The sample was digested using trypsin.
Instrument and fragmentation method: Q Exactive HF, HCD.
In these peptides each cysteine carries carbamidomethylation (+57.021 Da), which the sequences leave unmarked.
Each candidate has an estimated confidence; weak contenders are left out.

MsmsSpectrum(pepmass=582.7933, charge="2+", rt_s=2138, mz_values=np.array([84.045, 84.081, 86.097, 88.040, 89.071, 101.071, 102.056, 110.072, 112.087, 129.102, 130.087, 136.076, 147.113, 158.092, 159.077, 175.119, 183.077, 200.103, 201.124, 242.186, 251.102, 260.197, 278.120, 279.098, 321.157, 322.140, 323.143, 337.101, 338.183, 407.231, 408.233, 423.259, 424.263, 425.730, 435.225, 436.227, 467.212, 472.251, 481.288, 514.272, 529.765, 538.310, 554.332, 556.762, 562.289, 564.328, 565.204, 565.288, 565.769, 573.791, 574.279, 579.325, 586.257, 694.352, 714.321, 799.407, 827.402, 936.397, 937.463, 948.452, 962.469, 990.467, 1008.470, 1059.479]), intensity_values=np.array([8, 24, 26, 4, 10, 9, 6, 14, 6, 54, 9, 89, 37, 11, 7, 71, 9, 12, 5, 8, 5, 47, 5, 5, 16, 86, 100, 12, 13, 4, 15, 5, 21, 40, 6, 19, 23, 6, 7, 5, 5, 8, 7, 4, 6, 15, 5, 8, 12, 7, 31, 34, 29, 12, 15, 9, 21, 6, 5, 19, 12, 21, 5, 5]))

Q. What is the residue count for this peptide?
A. 9 residues in total.

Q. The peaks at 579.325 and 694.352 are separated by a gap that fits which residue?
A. Peak-to-peak difference 115.027; matches aspartate (D), residue mass 115.027.

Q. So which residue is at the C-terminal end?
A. R, that is, arginine.

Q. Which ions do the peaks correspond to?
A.
mz,ion
84.045,imm Q-NH3
86.097,imm L/I
88.040,imm D
101.071,imm Q
112.087,imm R-NH3
136.076,imm Y
158.092,y1-NH3
175.119,y1
183.077,b2-NH3
200.103,b2
321.157,y2-NH3
338.183,y2
425.730,y6++
573.791,precursor-H2O++
574.279,precursor-NH3++
579.325,y4
586.257,b5
694.352,y5
714.321,b6
799.407,a7
827.402,b7
948.452,y7-NH3
962.469,a8
990.467,b8

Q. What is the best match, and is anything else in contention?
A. AQDRDQIYR (very strong)

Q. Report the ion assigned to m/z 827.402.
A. m/z: 827.402 | Ion: b7 | Description: the first 7 residues (AQDRDQI), charge 1+

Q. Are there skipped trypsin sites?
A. Cleavage was missed after R4, for a total of 1.

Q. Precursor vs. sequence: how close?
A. The theoretical m/z is 582.7914, which gives an error of +3.2 ppm.